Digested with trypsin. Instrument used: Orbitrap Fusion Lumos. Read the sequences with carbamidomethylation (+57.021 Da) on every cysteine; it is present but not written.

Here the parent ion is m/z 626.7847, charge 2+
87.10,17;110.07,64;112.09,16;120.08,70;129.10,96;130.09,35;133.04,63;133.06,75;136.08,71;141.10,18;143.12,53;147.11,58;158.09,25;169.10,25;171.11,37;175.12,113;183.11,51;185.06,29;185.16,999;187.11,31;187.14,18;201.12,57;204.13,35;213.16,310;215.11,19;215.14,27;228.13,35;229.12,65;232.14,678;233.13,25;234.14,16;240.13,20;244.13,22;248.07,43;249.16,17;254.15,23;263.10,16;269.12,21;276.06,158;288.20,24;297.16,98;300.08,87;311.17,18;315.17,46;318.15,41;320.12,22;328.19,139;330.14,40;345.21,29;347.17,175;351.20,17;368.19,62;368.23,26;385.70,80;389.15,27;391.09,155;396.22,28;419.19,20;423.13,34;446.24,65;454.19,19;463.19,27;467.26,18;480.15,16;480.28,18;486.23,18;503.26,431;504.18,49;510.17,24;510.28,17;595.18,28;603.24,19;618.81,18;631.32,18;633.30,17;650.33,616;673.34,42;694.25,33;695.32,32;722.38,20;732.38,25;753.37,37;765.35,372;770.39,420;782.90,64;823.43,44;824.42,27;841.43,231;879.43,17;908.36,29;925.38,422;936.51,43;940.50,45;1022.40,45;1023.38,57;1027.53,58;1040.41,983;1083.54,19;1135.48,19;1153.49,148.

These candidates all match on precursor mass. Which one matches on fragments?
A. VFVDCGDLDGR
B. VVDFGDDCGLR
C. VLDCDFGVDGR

C
b and y ions that find a matching peak: 5 for A, 4 for B and 14 for C.

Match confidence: 99%
Ions assigned: 175.12: y_1 | 232.14: y_2 | 347.17: y_3 | 446.24: y_4 | 503.26: y_5 | 650.33: y_6 | 765.35: y_7 | 925.38: y_8 | 463.19: y_8++ | 1040.41: y_9 | 1153.49: y_10 | 213.16: b_2 | 328.19: b_3 | 603.24: b_5 | 158.09: y_1-NH3 | 215.11: y_2-NH3 | 330.14: y_3-NH3 | 486.23: y_5-NH3 | 633.30: y_6-NH3 | 908.36: y_8-NH3 | 454.19: y_8-H2O++ | 1022.40: y_9-H2O | 1023.38: y_9-NH3 | 1135.48: y_10-H2O | 185.16: a_2 | 201.12: internal-LD-CO | 229.12: internal-LD | 248.07: internal-DC-CO | 263.10: internal-DF | 276.06: internal-DC | 320.12: internal-DFG | 389.15: internal-LDC | 391.09: internal-DCD | 419.19: internal-DFGV | 423.13: internal-CDF | 480.15: internal-CDFG | 504.18: internal-LDCD | 112.09: R-NH3 immonium | 120.08: F immonium | 133.04: C(cam) immonium
Likely also present: AVM[+15.9949]LTNQYLGK (2+), giving 147.11: y_1 | 171.11: b_2 | 204.13: y_2 | 318.15: b_3 | 480.28: y_4 | 722.38: y_6 | 823.43: y_7 | 936.51: y_8 | 1083.54: y_9